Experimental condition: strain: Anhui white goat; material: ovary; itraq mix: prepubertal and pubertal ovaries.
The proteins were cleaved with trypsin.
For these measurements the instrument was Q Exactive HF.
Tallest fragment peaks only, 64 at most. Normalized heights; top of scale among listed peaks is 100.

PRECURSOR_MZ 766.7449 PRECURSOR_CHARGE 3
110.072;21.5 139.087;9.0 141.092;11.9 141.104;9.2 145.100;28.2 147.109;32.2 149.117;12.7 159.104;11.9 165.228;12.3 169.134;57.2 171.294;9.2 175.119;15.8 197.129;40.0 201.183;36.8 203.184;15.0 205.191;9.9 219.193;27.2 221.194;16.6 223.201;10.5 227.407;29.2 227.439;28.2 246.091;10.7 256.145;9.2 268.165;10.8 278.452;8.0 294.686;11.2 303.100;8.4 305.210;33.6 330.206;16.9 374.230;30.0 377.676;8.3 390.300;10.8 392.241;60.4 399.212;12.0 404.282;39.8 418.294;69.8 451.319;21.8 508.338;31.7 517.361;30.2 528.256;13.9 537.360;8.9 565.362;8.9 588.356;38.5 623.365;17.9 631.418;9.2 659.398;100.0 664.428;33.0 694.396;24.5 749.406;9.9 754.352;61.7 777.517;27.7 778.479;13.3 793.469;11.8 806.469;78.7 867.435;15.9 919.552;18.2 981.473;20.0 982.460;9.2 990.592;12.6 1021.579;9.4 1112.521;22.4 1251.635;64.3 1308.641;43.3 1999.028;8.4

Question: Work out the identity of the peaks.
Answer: y1+ +R = 175.119, y3+ +HS = 399.212, y4+ +E = 528.256, y6+ +PE = 754.352, y6++ = 377.676, y7+ +L = 867.435, y8+ +N = 981.473, y9+ +M = 1112.521, y11+ +PV = 1308.641, b1+ +[+304.2054]-S = 392.241, b3+ +PV = 588.356, b4+ +A = 659.398, b5+ +F = 806.469, b6+ +L = 919.552, b7+ +A = 990.592, a5+ = 778.479, internal-PVA = 268.165, imm(H) = 110.072, intact tag = 305.210

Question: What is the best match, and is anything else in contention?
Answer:
  [+304.2054]-SPVAFLAPVMNLPEEHSR [firm]

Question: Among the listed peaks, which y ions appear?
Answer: y1, y3, y4, y6, y7, y8, y9 and y11.